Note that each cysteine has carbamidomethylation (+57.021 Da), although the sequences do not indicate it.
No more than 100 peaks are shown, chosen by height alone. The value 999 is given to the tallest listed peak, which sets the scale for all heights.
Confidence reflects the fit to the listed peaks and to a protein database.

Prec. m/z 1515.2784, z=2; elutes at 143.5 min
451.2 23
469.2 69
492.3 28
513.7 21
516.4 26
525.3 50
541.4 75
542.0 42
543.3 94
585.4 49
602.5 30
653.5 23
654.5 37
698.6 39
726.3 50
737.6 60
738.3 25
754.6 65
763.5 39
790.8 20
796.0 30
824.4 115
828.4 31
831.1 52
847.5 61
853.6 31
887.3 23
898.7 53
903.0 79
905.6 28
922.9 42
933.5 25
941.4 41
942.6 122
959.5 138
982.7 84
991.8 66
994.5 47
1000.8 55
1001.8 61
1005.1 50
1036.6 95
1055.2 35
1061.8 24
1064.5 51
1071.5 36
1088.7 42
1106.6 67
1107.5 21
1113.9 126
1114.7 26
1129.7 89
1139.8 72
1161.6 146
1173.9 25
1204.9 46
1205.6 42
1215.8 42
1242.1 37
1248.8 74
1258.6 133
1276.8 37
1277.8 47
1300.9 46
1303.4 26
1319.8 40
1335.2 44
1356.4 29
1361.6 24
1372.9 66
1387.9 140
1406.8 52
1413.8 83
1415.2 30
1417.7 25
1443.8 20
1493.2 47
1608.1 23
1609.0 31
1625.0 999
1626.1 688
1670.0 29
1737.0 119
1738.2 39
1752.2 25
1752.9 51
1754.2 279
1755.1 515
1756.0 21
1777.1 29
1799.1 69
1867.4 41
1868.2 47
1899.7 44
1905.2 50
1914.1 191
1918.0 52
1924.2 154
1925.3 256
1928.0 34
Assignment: SGSIELSDAVFGIEPNNSVLFEAINLQR[Label:13C(6)15N(4)]
How sure: 0.90
Modifications: a heavy SILAC label on R28
Precursor error: +1.4 ppm
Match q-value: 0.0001
Observed mass: 3028.542 Da
Order not fixed by the main ion series: S1-V10, G12-I13, P15-N16, N17-V19, E22-A23, I24-R28
Interpreted peaks: 653.5 -> y5; 853.6 -> y7; 1000.8 -> y8; 1113.9 -> y9; 1413.8 -> y12; 1625.0 -> y14; 1754.2 -> y15; 1924.2 -> y17; 959.5 -> b10; 1106.6 -> b11; 1276.8 -> b13; 982.7 -> y8-H2O; 1737.0 -> y15-NH3; 941.4 -> b10-H2O; 942.6 -> b10-NH3; 1088.7 -> b11-H2O; 1258.6 -> b13-H2O; 1387.9 -> b14-H2O; 1248.8 -> a13; 1107.5 -> b11 isotope; 1626.1 -> y14 isotope; 1738.2 -> y15-NH3 isotope

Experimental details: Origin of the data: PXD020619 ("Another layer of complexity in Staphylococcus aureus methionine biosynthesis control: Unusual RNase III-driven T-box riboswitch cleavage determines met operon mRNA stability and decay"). The sample comes from Staphylococcus aureus subsp. aureus str. Newman. Digestion of the proteins employed trypsin. Fragment ions were generated by CID. Low-resolution MS/MS; allow 0.5 m/z on fragment masses.